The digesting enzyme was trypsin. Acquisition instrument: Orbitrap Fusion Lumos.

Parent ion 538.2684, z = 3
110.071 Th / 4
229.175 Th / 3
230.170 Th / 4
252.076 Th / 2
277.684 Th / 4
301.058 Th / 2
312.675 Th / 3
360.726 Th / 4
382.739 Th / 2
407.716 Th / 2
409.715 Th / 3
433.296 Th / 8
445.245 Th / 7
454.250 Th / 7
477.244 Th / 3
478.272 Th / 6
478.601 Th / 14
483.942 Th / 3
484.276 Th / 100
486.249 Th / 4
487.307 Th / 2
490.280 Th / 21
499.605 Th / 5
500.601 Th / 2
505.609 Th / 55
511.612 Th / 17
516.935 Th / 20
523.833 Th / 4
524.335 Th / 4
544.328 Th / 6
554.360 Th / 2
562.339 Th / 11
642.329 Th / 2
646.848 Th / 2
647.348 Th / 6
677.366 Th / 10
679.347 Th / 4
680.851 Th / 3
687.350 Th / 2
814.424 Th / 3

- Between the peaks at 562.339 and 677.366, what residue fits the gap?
  Observed difference: 115.027. Matching residue: aspartate (D). Residue mass: 115.027.

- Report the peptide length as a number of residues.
  9 residues long.

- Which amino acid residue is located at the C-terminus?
  K (lysine).

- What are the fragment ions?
  110.07 (H immonium), 230.17 (tag ion), 277.68 (b3-H3PO4++), 407.72 (y5++), 433.30 (y2), 477.24 (b6-H3PO4++), 505.61 (precursor-H3PO4+++), 516.94 (precursor-CH4SO+++), 544.33 (y3-H2O), 554.36 (b3-H3PO4), 562.34 (y3), 677.37 (y4), 814.42 (y5)

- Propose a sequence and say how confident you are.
  [TMT6plex]-RVS[Phospho]M[Oxidation]HDEGK[TMT6plex]
Estimated probability: 0.99